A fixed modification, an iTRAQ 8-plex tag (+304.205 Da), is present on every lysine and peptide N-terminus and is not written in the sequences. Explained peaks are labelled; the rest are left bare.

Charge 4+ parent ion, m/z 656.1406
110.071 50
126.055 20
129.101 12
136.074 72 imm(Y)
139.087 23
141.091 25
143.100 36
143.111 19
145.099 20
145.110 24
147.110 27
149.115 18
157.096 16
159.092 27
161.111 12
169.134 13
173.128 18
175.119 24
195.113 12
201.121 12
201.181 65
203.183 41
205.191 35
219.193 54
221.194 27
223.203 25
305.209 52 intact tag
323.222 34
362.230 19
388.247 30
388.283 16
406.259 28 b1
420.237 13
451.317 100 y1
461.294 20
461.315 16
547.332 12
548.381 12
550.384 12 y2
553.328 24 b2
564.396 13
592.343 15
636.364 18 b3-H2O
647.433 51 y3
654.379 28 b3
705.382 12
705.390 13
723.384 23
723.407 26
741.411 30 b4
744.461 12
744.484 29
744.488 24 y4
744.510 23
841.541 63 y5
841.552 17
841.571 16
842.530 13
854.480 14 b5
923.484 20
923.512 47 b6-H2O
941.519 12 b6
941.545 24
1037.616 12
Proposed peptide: TFTSLSLYMKPPPVK
Probability correct: 99%
Other candidates: -
Formula: C102[13C]21H201N26[15N]3O30S | Calculated monoisotopic mass: 2620.5430 Da | Mass error: -3.7 ppm | Bonds covered: 11 of 14 | Taxon: Felis catus

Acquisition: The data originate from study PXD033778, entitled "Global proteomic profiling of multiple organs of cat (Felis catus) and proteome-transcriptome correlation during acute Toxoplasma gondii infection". Derived from Felis catus. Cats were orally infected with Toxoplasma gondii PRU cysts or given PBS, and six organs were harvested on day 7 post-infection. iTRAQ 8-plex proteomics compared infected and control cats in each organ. Recorded for this sample: time: 7 days post-infection. Enzyme: trypsin. Tandem mass spectra were obtained on TripleTOF 5600.